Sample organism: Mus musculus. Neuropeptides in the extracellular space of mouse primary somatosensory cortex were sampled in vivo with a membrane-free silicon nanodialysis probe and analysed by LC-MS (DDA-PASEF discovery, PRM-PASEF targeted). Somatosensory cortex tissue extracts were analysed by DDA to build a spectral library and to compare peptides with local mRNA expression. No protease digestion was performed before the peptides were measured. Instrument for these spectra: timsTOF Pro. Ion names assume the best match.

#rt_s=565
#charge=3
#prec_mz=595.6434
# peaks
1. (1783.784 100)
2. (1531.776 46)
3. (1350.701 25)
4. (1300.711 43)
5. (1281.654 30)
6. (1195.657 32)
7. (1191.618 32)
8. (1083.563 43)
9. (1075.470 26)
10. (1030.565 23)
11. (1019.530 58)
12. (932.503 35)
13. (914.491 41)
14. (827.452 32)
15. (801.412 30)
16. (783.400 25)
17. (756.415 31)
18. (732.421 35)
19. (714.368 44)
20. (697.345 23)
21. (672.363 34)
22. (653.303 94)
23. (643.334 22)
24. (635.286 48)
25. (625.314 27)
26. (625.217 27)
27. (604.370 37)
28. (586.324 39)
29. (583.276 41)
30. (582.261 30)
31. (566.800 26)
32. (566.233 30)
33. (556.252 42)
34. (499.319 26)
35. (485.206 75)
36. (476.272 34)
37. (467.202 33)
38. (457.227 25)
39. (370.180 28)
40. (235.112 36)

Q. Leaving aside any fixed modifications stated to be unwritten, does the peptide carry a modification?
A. None to report.

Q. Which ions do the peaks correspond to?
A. 653.30: b6+; 485.21: b4+; 1019.53: y9+; 635.29: b6-H2O+; 1300.71: y12+; 914.49: y8-H2O+; 604.37: y5+; 732.42: y6+; 932.50: y8+; 476.27: y4+; 467.20: b4-H2O+; 582.26: b5+; 499.32: internal KKEL

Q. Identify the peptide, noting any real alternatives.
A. PHSYPALSAEQKKELS
Certainty: high
Could also be: none in contention

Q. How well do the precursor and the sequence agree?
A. Theory gives m/z 595.6441; the error is then -1.2 ppm.

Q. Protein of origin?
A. Fructose-bisphosphate aldolase C (Aldoc, P05063), residues 2 to 17.

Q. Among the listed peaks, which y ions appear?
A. y4, y5, y6, y8, y9 and y12.

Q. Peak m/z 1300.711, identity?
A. m/z 1300.711 corresponds to y12+, i.e. the last 12 residues (PALSAEQKKELS), charge 1+.